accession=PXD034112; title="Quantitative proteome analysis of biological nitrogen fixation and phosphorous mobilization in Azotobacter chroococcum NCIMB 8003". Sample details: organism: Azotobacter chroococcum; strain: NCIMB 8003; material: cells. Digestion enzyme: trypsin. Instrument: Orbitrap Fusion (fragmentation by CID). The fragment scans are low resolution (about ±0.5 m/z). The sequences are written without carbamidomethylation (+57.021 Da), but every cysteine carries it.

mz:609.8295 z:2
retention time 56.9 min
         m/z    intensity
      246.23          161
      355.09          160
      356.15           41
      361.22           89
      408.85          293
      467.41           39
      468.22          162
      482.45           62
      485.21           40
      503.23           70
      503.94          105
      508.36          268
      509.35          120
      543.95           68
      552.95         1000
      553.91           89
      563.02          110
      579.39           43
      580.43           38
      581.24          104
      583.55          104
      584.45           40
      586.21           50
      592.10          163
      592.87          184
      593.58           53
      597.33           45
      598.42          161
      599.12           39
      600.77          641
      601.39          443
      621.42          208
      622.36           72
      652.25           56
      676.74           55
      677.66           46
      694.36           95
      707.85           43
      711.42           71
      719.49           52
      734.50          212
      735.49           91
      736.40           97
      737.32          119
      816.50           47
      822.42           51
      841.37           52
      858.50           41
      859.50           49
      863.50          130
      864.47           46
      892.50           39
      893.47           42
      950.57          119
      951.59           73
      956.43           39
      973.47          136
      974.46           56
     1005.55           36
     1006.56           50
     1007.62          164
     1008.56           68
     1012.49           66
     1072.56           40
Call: NPGSEIIFDVK
Reliability: very strong
Molecular formula: C55H87N13O18 | Calculated mass: 1217.6292 Da | Precursor mass error: +12.5 ppm | Intensity explained: 59% | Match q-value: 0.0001
Fragment annotation: {"y2": 246.23, "y3": 361.22, "y4": 508.36, "y5": 621.42, "y6": 734.50, "y7": 863.50, "y8": 950.57, "y9": 1007.62, "y10^2": 552.95, "b5": 485.21, "b6": 598.42, "b7": 711.42, "b8": 858.50, "b9": 973.47, "b10": 1072.56, "b5-NH3": 468.22, "b6-NH3": 581.24, "b7-NH3": 694.36, "b8-NH3": 841.37, "b9-NH3": 956.43, "prec-H2O^2": 600.77, "y4+i": 509.35, "y5+i": 622.36, "y6+i": 735.49, "y7+i": 864.47, "y8+i": 951.59, "b9+i": 974.46, "y9+i": 1008.56}